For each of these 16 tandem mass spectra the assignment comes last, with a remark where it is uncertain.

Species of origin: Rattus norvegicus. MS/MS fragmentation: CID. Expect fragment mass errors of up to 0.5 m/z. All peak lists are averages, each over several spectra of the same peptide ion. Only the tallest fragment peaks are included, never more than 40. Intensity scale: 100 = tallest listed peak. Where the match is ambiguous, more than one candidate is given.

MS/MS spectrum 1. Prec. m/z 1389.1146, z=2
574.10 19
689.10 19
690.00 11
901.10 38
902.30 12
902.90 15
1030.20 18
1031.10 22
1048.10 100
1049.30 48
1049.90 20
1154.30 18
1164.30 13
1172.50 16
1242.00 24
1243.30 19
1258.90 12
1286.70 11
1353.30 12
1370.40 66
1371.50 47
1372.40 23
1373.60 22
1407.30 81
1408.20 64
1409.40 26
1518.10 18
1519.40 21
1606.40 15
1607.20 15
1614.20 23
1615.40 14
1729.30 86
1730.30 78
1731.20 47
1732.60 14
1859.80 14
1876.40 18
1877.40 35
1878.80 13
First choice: MGQAGSTISNSHAQPFDFPDDNQNAK
Probability correct: 0.60
Ions assigned:
1048.10: y9
1729.30: b17
1407.30: y12
1730.30: b17 M+1
1370.40: b14
1408.20: y12 M+1
1371.50: b14 M+1
901.10: y8
1031.10: y9-NH3
574.10: y5
689.10: y6
1876.40: b18
1030.20: y9-H2O
1154.30: b12-NH3
1606.40: y14
1353.30: b14-NH3
690.00: y6 M+1

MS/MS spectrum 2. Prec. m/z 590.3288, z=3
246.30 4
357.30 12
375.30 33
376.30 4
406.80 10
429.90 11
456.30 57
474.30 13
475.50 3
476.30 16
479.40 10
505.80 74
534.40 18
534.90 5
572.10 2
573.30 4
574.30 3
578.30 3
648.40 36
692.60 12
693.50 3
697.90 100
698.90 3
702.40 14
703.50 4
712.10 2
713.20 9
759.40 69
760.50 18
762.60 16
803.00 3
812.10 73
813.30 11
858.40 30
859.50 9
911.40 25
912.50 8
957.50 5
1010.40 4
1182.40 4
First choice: KRHYGLGVVGNWLNR
Probability correct: 0.90
Ions assigned:
505.80: b9(2+)
759.40: y6
456.30: b8(2+)
858.40: y7
911.40: b8
534.40: b10(2+)
760.50: y6 M+1
702.40: y5
429.90: y7(2+)
479.40: y8(2+)
406.80: b7(2+)
859.50: y7 M+1
912.50: b8 M+1
957.50: y8
703.50: y5 M+1
1010.40: b9

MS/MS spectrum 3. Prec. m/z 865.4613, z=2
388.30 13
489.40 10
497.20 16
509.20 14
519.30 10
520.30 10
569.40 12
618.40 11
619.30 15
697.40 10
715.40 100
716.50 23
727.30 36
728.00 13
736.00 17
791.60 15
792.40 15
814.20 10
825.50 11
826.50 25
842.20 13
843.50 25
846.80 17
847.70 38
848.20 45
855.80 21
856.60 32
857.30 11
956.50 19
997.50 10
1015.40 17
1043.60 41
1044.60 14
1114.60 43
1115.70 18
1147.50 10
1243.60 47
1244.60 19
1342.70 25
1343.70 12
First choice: MQQVEASLQPETLKK
Probability correct: 0.99
Ions assigned:
715.40: y6
1243.60: y11
1114.60: y10
1043.60: y9
856.60: p-H2O(2+)
826.50: y7-NH3
1342.70: y12
843.50: y7
716.50: y6 M+1
956.50: y8
1244.60: y11 M+1
1115.70: y10 M+1
736.00: y13(2+)
1015.40: b9
792.40: b14(2+)
1044.60: y9 M+1
388.30: y3
1343.70: y12 M+1
825.50: y7-H2O
618.40: y5
697.40: y6-H2O
489.40: y4
997.50: b9-H2O

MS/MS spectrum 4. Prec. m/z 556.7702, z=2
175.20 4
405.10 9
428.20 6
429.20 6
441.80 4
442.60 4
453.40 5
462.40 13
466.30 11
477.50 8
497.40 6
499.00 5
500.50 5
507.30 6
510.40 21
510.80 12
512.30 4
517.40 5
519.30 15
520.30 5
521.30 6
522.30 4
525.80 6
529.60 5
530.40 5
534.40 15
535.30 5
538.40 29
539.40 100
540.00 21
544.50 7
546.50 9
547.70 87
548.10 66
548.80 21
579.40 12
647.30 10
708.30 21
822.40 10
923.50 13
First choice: HQTVLENTNG
Probability correct: 0.99
Ions assigned:
547.70: p-H2O(2+)
708.30: b6
519.30: b9(2+)
534.40: y5
923.50: b8
462.40: b8(2+)
579.40: b5
466.30: b4
647.30: y6
822.40: b7
405.10: y4
535.30: y5 M+1

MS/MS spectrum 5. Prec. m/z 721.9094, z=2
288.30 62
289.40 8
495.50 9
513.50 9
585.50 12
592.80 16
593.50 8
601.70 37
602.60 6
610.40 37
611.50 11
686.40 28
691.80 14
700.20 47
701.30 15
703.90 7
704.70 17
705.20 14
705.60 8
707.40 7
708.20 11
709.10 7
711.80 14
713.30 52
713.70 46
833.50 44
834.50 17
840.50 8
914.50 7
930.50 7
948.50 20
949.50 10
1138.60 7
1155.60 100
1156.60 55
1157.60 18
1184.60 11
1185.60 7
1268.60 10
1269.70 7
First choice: LKPRDFTPAELR
Probability correct: 0.99
Ions assigned:
1155.60: b10
288.30: y2
1156.60: b10 M+1
713.30: p-H2O(2+)
833.50: y7
601.70: y10(2+)
610.40: b5
686.40: y6
948.50: y8
834.50: y7 M+1
585.50: y5
611.50: b5 M+1
1184.60: y10-NH3
1268.60: b11
949.50: y8 M+1
495.50: b4
840.50: b7-H2O
593.50: b5-NH3
1138.60: b10-NH3
1269.70: b11 M+1
1185.60: y10-NH3 M+1
930.50: y8-H2O

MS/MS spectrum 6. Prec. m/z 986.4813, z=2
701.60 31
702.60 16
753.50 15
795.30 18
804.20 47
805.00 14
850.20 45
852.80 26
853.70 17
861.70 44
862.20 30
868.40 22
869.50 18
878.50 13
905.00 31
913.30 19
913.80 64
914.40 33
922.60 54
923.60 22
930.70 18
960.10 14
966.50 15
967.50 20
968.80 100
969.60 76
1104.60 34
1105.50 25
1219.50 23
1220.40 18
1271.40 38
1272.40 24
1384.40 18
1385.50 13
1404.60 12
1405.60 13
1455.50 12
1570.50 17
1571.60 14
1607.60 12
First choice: IHDTTGKDC(+57.02)QDIANKGAK
Probability correct: 0.99
Ions assigned:
804.20: y15(2+)
861.70: y16(2+)
1271.40: b11
1104.60: y10
701.60: y7
1105.50: y10 M+1
1272.40: b11 M+1
1219.50: y11
868.40: b8
1384.40: b12
1220.40: y11 M+1
702.60: y7 M+1
753.50: b7 or y14(2+)
1405.60: y13 M+1
1385.50: b12 M+1
1404.60: y13
1455.50: b13

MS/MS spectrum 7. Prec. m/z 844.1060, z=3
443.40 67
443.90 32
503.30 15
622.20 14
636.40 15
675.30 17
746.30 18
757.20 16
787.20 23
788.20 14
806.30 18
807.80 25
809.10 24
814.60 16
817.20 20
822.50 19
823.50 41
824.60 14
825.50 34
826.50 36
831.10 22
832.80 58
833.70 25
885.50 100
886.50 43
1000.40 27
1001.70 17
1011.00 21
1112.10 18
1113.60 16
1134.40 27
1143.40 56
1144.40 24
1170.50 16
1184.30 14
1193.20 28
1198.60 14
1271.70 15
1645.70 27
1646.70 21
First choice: NGPLKDTLSDAFTGLDPLGDKEVK
Probability correct: 0.90
Ions assigned:
885.50: y8
443.40: y8(2+)
1143.40: b22(2+)
886.50: y8 M+1
823.50: b16(2+)
1645.70: b16
1000.40: y9
787.20: y22(3+)
1646.70: b16 M+1
1011.00: y19(2+)
822.50: b8-NH3
806.30: y23(3+)
675.30: y6
1170.50: y11
1113.60: y10
814.60: b16-H2O(2+)
503.30: y4
636.40: y12(2+)
1271.70: y12

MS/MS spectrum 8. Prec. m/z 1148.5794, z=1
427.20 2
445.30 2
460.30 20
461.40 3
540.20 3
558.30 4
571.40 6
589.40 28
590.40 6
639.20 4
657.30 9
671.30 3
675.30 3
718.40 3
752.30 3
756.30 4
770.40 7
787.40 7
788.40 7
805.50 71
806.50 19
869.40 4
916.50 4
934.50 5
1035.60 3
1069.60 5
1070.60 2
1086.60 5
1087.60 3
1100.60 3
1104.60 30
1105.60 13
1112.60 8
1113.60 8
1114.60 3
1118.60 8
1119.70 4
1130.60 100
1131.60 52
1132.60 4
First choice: ITESEEVVSR
Probability correct: 0.99
Ions assigned:
1130.60: p-H2O
805.50: y7
589.40: y5
460.30: y4
806.50: y7 M+1
770.40: b7-H2O
590.40: y5 M+1
934.50: y8
671.30: b6-H2O
461.40: y4 M+1
718.40: y6

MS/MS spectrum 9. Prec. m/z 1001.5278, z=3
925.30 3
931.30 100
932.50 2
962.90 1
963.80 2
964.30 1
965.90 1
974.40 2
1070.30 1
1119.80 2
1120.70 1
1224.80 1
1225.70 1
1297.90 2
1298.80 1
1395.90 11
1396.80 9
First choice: LVPVDQIVTLMLDHMTDTSNISHVPVK
Probability correct: 0.60
Ions assigned:
931.30: y25(3+)
1395.90: y25(2+)
1119.80: y20(2+)

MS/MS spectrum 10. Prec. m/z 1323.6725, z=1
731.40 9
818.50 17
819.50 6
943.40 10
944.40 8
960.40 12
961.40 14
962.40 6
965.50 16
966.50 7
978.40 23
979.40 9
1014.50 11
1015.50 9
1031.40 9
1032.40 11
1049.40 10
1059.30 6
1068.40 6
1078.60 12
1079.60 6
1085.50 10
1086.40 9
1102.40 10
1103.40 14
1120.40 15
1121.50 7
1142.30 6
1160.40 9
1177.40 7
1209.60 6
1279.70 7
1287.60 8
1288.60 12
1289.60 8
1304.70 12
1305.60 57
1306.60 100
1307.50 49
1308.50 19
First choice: NMLFSGTNIAAGK
Probability correct: 0.99
Ions assigned:
1306.60: p-NH3
1305.60: p-H2O
978.40: b9
818.50: y9
965.50: y10
1120.40: b11
960.40: b9-H2O
1078.60: y11
1102.40: b11-H2O
1049.40: b10
1031.40: b10-H2O
979.40: b9 M+1
731.40: y8
966.50: y10 M+1
1121.50: b11 M+1
819.50: y9 M+1
1209.60: y12
1079.60: y11 M+1

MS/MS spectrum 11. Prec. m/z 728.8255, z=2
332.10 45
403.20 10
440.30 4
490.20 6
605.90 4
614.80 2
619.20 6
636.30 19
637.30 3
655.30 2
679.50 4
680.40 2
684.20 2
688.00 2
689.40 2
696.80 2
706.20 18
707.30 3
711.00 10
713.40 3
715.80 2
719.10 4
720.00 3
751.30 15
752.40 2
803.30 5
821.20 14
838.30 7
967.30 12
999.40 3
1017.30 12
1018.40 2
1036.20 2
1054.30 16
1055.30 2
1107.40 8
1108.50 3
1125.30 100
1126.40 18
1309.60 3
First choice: IDPNPVDSESAPSE
Probability correct: 0.99
Ions assigned:
1125.30: b11
332.10: y3
636.30: b6
706.20: y7
1126.40: b11 M+1
1054.30: b10
751.30: b7
821.20: y8
1017.30: y10
967.30: b9
403.20: y4
1107.40: b11-H2O
838.30: b8
490.20: y5
803.30: y8-H2O
440.30: b4
637.30: b6 M+1
1309.60: b13
999.40: y10-H2O
707.30: y7 M+1
1055.30: b10 M+1
1018.40: y10 M+1
752.40: b7 M+1

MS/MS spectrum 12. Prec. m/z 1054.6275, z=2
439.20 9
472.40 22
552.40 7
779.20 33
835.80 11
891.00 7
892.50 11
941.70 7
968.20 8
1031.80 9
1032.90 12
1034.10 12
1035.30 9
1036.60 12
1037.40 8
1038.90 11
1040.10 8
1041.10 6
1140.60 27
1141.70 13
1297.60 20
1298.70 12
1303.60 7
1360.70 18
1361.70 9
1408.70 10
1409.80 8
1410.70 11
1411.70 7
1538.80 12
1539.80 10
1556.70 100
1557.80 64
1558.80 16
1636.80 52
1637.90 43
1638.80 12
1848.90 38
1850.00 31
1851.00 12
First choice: LLVLLPVGYPSRGATVPDLK
Probability correct: 0.90
Ions assigned:
1556.70: y15
1557.80: y15 M+1
1636.80: b16
1637.90: b16 M+1
1848.90: b18
779.20: y15(2+)
1850.00: b18 M+1
1140.60: y11
472.40: y4
1360.70: y13
1141.70: y11 M+1
1538.80: y15-H2O
892.50: y17(2+)
835.80: y16(2+)
1539.80: y15-H2O M+1
1408.70: a14
439.20: b4
1361.70: y13 M+1
552.40: b5
1303.60: y12
941.70: y18(2+)

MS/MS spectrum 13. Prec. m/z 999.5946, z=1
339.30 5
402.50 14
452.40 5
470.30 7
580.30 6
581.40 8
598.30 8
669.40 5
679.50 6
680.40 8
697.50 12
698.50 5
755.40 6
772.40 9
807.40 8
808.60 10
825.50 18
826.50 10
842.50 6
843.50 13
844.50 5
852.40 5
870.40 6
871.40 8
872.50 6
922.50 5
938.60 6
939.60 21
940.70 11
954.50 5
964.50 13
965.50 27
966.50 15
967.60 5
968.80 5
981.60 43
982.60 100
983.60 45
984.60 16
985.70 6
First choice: KVLQEVQR
Probability correct: 0.99
Ions assigned:
982.60: p-NH3
981.60: p-H2O
825.50: b7
697.50: b6
826.50: b7 M+1
772.40: y6
598.30: b5
871.40: y7
580.30: b5-H2O
698.50: b6 M+1

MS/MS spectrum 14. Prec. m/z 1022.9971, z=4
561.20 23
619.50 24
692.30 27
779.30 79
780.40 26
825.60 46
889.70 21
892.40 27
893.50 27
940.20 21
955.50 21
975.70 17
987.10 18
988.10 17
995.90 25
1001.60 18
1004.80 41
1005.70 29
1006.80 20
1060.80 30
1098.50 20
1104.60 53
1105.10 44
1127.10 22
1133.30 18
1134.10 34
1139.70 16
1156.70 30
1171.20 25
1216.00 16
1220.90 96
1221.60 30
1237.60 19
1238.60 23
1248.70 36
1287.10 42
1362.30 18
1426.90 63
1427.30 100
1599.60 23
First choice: KYDFLIIEDDPYYFLQFTKPWEPTFLSMDVDGR
Probability correct: 0.90
Ions assigned:
1220.90: b19(2+)
779.30: y7
1426.90: b22(2+)
825.60: y14(2+)
1248.70: b30(3+)
1134.10: y19(2+)
1156.70: b18(2+)
892.40: y8
692.30: y6
619.50: y11(2+)
561.20: y5
1599.60: b25(2+)
889.70: y15(2+)
940.20: y16(2+)
1237.60: y11
1362.30: b21(2+)

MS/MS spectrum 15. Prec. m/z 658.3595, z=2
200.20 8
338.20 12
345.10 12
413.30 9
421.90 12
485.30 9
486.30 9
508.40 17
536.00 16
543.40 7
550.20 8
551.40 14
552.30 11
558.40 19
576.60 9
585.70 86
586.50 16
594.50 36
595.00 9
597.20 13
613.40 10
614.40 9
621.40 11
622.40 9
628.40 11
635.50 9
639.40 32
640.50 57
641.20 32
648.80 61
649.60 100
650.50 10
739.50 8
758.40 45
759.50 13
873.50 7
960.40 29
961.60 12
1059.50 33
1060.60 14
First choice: KQVSDHIAVYR
Probability correct: 0.99
Ions assigned:
649.60: p-H2O(2+)
758.40: y6
594.50: y10(2+)
1059.50: y9
960.40: y8 or b9-H2O
558.40: b5
508.40: y4
1060.60: y9 M+1
759.50: y6 M+1
338.20: y2 or b3-H2O
621.40: y5
873.50: y7

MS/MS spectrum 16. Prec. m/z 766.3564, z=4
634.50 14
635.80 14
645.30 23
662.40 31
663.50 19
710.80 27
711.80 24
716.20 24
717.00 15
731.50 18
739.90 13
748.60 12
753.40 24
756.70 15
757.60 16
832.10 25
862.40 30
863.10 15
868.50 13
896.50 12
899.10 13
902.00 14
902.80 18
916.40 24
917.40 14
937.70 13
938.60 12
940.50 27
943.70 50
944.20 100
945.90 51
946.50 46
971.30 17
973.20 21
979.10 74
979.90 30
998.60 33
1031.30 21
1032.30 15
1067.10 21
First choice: KVMWNTAVHSEFIHDHVDYGFQNC(+57.02)K
Probability correct: 0.99
Ions assigned:
979.10: y24(3+)
945.90: y23(3+) or y15-H2O(2+)
998.60: y16(2+)
916.40: y7
753.40: y6
1067.10: y17(2+)
1031.30: y8
1032.30: y8 M+1
917.40: y7 M+1